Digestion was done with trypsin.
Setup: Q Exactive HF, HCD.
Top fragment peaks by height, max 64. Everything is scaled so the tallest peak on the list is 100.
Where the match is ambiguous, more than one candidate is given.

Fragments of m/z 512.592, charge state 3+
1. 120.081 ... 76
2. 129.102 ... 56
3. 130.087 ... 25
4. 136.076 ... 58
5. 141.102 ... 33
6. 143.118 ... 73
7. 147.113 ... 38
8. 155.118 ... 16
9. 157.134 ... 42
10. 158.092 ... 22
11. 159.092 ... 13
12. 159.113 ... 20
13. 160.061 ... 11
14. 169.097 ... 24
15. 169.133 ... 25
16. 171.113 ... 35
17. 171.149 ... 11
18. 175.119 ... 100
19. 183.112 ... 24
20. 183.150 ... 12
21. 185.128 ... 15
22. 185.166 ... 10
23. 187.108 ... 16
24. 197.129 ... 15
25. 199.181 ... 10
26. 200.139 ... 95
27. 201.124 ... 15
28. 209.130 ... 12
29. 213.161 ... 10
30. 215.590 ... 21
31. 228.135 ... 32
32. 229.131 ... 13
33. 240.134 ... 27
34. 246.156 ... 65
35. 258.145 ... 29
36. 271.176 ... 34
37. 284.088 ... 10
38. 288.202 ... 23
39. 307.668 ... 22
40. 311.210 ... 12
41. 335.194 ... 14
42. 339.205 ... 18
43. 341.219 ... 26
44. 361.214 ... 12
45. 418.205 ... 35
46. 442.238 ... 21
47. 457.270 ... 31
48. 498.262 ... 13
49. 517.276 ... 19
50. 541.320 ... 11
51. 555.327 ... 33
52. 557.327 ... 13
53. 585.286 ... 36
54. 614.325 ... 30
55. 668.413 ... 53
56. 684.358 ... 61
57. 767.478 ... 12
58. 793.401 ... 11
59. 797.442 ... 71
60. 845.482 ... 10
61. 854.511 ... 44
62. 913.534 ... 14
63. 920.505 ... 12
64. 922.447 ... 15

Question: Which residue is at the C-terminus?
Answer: R = arginine.

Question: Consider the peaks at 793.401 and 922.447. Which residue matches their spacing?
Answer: The gap equals 129.046 and corresponds to glutamate (E), which has a residue mass of 129.043.

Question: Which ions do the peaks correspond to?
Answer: 175.119 y1+ +R; 246.156 y2+ +A; 418.205 y4+ +GD; 517.276 y5+ +V; 614.325 y6+ +P; 307.668 y6++; 171.113 b2+ +VA; 793.401 b7+; 922.447 b8+ +E; 158.092 y1-NH3+; 229.131 y2-NH3+; 143.118 a2+; 159.092 W immonium

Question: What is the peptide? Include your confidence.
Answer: VAIHWEGEPVGDAR
Reliability: 99%
Could also be: -